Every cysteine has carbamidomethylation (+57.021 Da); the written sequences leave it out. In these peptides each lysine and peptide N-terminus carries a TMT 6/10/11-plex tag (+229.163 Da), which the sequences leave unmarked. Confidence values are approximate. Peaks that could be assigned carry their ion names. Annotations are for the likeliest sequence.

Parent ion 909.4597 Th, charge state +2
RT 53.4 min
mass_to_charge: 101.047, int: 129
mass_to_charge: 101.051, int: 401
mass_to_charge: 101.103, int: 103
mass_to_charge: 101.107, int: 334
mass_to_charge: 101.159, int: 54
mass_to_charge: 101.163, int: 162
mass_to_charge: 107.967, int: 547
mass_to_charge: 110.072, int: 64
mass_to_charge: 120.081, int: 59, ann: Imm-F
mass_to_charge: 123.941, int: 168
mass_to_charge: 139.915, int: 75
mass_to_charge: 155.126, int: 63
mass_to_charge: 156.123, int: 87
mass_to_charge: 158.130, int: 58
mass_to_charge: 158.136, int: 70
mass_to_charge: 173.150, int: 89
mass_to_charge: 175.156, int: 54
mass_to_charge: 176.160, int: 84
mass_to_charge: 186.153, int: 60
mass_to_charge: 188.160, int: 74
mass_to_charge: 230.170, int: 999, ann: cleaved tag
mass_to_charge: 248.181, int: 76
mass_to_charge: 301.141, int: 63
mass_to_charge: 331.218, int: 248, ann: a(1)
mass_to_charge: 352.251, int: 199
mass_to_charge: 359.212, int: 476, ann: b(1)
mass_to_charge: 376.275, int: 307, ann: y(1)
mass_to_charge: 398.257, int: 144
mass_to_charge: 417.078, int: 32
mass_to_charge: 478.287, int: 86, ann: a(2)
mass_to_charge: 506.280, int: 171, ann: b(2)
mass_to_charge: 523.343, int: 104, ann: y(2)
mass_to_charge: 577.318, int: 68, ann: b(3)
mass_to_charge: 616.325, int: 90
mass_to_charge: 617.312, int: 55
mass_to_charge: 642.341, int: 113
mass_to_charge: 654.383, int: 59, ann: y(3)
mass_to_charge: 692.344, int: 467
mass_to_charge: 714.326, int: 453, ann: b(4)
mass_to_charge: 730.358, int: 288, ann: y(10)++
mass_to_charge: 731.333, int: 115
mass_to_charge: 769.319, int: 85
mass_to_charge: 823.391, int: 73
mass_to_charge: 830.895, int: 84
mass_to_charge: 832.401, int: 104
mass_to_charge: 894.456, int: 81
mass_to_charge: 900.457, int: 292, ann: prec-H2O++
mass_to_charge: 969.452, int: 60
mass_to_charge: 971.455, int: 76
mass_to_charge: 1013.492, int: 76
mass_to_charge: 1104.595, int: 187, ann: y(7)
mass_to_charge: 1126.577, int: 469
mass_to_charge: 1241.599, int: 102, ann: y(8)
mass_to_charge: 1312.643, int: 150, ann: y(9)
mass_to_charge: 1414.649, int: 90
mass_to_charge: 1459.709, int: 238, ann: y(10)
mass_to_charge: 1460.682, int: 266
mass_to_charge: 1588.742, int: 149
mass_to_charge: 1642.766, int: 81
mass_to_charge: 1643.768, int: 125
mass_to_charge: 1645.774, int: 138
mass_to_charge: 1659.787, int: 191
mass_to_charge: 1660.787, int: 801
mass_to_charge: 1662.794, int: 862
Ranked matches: {"EFADIYSSMFK and a sodium ion in place of a proton (+21.982 Da), position not fixed by the fragments": 0.90}

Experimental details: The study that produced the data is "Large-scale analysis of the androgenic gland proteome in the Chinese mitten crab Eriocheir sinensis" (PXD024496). Sample: Eriocheir sinensis. Experimental condition: material: androgenic gland. Peptides were produced with trypsin as the protease. Acquired on Q Exactive HF with HCD.